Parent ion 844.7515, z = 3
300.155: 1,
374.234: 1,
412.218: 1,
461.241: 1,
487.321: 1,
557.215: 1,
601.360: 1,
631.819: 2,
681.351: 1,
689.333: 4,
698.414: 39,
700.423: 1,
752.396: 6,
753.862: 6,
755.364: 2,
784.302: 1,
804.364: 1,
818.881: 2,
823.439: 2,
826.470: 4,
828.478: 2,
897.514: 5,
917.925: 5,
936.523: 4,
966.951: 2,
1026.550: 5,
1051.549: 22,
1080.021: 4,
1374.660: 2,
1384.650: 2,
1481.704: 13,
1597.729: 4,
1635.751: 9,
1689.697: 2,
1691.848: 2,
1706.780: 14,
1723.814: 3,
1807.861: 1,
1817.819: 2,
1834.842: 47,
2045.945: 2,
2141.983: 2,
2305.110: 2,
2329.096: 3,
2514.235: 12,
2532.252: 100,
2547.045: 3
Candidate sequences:
* ARPTPTGAALDPNDEEAQPGGLGLGK - near certain, 99%
Mods: none
Elemental formula: C107H174N32O39
Monoisotopic mass: 2531.2616 Da
Precursor error: -11.4 ppm
Share of listed intensity explained: 89%
Bonds covered: 17 of 25
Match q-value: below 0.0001
From protein: Peptide transporter PTR2-A (PDIGIT_LOCUS1257, A0A9W4U4Y9)
Residues: 107-132
Residues whose order the peaks leave open: A1-R2, P3-G7, G23-L24, G25-K26
Identified fragments: 2532.252 prec, 1834.842 b18, 698.414 y8, 1051.549 b11, 1706.780 b17, 1481.704 y15, 1635.751 b16, 753.862 b15(2+), 752.396 b8, 897.514 y10, 1026.550 y11, 917.925 b18(2+), 689.333 b14(2+), 936.523 b10, 826.470 y9, 1080.021 b22(2+), 2329.096 b24, 2305.110 y24, 631.819 b13(2+), 823.439 b9, 2045.945 b21, 1817.819 b18-NH3, 2141.983 b22-NH3, 1691.848 y17-H2O, 1384.650 y14, 374.234 y4, 601.360 y7, 681.351 b7, 412.218 b9(2+), 300.155 int(TPT), 487.321 y5

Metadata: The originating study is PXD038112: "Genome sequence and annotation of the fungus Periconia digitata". Sampled organism(s): Periconia digitata. Experimental condition: strain: Y3 (CNCM I-4278); material: mycelium. The protein sample was treated with trypsin for digestion. The data come from timsTOF Pro.